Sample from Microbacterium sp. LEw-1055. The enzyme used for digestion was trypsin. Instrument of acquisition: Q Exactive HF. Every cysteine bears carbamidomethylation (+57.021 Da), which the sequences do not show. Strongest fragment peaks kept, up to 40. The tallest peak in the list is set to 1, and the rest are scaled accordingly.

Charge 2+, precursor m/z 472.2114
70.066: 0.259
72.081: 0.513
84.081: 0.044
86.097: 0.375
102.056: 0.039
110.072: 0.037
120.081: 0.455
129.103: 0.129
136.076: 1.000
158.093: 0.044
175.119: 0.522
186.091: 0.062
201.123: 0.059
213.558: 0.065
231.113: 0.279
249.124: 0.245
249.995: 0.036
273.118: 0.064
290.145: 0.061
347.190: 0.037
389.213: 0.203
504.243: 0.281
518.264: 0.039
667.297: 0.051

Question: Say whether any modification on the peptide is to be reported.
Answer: Modifications to report: none.

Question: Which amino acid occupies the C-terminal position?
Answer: Arginine (R).

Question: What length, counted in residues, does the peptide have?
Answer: Residues: 7.

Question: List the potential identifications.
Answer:
1. EFYDVDR, probability 99%

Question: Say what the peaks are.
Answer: {"V immonium": 72.081, "a1": 102.056, "F immonium": 120.081, "Y immonium": 136.076, "y1-NH3": 158.093, "y1": 175.119, "a2": 249.124, "y2-NH3": 273.118, "y2": 290.145, "y3": 389.213, "y4": 504.243, "y5": 667.297}

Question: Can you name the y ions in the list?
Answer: y1, y2, y3, y4 and y5.

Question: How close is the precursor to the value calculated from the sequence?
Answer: A theoretical m/z of 472.2114 puts the error at -0.1 ppm.

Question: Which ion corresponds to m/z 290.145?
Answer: Ion y2 is the peak at m/z 290.145: the last 2 residues (DR), charge 1+.

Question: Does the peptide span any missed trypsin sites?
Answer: None were missed.